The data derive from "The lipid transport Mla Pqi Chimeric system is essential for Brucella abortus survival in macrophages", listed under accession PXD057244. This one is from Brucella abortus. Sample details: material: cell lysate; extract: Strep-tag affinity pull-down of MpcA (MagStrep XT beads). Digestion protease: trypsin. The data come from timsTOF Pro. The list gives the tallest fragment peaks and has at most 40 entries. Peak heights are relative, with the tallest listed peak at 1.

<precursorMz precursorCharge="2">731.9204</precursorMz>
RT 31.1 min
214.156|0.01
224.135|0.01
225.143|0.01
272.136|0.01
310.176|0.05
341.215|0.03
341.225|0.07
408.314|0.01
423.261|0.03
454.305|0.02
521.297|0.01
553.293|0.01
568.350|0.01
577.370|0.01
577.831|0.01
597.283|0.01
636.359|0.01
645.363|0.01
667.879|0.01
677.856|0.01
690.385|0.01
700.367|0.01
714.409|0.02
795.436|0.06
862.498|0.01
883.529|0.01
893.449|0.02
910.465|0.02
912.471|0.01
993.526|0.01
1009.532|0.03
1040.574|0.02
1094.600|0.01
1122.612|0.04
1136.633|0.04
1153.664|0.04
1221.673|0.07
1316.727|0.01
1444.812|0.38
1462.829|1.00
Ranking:
1) QLVIVDRSELYK	99%
Calculated mass: 1461.8191 Da
Share of listed intensity explained: 68%
Cleavages seen: 9 of 11
Protein's organism: Brucella abortus
Measured neutral mass: 1461.826 Da
Ion assignments: y2 (310.18); y3 (423.26); y6 (795.44); y7 (910.47); y8 (1009.53); y9 (1122.61); y10 (1221.67); y11^2 (667.88); b3 (341.22); b4 (454.31); b9 (1040.57); b10 (1153.66); b11 (1316.73); y7-17 (893.45); y9-17^2 (553.29); b10-17 (1136.63); a2 (214.16); precursor (1462.83)